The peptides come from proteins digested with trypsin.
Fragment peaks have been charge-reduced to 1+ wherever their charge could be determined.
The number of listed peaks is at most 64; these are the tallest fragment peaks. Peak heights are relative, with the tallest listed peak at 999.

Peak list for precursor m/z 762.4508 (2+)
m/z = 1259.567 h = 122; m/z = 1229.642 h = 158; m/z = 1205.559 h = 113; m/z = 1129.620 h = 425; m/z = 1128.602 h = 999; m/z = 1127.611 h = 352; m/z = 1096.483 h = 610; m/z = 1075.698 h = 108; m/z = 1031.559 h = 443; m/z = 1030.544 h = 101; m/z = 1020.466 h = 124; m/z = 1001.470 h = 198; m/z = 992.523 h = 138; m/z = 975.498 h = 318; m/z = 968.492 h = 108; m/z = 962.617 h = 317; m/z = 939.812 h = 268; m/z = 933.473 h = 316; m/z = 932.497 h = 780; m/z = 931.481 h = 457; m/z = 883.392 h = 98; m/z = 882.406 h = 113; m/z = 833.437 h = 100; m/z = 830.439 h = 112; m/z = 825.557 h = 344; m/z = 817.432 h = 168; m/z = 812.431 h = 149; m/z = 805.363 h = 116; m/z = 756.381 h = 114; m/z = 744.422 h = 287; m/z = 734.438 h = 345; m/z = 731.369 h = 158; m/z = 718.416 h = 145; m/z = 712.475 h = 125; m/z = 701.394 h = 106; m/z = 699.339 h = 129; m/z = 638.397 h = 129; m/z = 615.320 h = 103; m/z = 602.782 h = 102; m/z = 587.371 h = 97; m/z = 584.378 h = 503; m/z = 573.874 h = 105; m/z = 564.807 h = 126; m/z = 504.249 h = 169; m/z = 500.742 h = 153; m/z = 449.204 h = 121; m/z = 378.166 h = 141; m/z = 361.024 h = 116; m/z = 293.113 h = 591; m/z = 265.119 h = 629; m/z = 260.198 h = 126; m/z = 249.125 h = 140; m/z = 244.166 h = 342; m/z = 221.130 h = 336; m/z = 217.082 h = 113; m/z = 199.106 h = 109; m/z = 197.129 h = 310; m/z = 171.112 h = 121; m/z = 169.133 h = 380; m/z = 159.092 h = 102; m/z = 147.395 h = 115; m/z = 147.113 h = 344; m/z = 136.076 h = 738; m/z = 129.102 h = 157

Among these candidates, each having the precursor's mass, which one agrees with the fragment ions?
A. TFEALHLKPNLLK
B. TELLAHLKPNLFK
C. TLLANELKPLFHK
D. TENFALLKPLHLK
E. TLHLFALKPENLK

Answer: A, TFEALHLKPNLLK. Totals of matched b and y ions: 14 for A, 1 for B, 1 for C, 2 for D and 2 for E.

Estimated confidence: 0.99
Labelled peaks: {"y1-H2O": 129.102, "y1": 147.113, "a2": 221.130, "b2": 249.125, "y2": 260.198, "b3": 378.166, "b4": 449.204, "y10++": 573.874, "y5": 584.378, "y11++": 638.397, "b6": 699.339, "y6": 712.475, "b7": 812.431, "y7": 825.557, "y8": 962.617, "y9": 1075.698}